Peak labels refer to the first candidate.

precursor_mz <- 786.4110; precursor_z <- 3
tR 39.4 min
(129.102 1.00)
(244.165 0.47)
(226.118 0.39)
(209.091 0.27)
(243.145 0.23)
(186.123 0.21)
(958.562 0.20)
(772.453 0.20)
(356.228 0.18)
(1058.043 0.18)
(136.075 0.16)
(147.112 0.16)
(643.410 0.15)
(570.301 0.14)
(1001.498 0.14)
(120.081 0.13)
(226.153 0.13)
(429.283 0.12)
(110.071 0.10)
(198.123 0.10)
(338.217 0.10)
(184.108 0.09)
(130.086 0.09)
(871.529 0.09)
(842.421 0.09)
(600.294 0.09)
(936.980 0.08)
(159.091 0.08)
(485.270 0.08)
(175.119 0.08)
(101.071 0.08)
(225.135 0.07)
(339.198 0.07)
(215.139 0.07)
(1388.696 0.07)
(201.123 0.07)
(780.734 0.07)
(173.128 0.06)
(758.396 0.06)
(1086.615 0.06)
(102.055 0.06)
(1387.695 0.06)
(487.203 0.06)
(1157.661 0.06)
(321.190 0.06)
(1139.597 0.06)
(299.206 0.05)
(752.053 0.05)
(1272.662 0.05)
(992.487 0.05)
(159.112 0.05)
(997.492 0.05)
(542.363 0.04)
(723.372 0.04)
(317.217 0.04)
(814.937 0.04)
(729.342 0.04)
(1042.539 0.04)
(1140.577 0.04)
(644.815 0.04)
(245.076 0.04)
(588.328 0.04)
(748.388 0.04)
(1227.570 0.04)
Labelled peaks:
147.112  y1
244.165  y2
429.283  y4
542.363  y5
643.410  y6
772.453  y7
871.529  y8
958.562  y9
1086.615  y10
1157.661  y11
1272.662  y12
1387.695  y13
758.396  y14++
814.937  y15++
936.980  y17++
1001.498  y18++
1058.043  y19++
243.145  b2
356.228  b3
485.270  b4
600.294  b5
729.342  b6
842.421  b7
129.102  y1-H2O
130.086  y1-NH3
226.153  y2-H2O
992.487  y18-H2O++
225.135  b2-H2O
226.118  b2-NH3
338.217  b3-H2O
339.198  b3-NH3
780.734  prec-NH3+++
186.123  internal GK
215.139  internal TL
245.076  internal ED
299.206  internal LGK
487.203  internal LEDE
101.071  imm(Q)
102.055  imm(E)
1388.696  y13 13C
Candidates, best first: {"NKLEDELKDDAQSVETLGKPK": "99%"}
Precursor error: -0.4 ppm
Matched intensity: 74%
From protein: Protein ELYS (AHCTF1, Q8WYP5)
Protein positions: 2169-2189
Protein's organism: Homo sapiens
Order not shown by the fragments: N1-K2, G18-K19

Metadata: The sample was taken from Homo sapiens. Fragmentation used: HCD.